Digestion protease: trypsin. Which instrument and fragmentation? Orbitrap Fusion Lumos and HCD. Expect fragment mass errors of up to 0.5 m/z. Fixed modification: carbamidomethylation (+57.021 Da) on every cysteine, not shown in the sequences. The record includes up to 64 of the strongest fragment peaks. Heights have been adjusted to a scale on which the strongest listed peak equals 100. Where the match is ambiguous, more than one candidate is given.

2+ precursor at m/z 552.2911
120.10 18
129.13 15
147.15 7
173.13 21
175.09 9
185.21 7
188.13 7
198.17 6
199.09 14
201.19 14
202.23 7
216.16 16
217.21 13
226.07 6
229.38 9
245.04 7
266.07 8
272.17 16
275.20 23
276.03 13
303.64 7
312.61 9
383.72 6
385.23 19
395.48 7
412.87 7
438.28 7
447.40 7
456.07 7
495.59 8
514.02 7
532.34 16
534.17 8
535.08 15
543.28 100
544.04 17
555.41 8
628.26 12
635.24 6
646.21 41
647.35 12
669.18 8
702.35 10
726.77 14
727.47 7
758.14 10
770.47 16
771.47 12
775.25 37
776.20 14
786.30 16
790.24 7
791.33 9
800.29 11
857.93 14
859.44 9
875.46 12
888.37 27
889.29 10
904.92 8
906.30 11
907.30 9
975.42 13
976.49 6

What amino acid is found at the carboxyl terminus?
That is arginine (R).

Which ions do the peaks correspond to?
| m/z | ion |
|---|---|
| 543.28 | parent-H2O++ |
| 646.21 | y5 |
| 775.25 | y6 |
| 888.37 | y7 |
| 385.23 | y3 |
| 120.10 | imm. F |
| 216.16 | b2 |
| 532.34 | y4 |
| 272.17 | y2 |
| 199.09 | b2-NH3 |
| 776.20 | y6 13C |
| 975.42 | y8 |
| 647.35 | y5 13C |
| 628.26 | y5-H2O |
| 889.29 | y7 13C |
| 702.35 | b6-NH3 |
| 185.21 | y1 |
| 188.13 | a2 |
| 198.17 | b2-H2O |
| 976.49 | y8 13C |

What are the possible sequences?
#1 QSLENFLSR(+10), probability 99%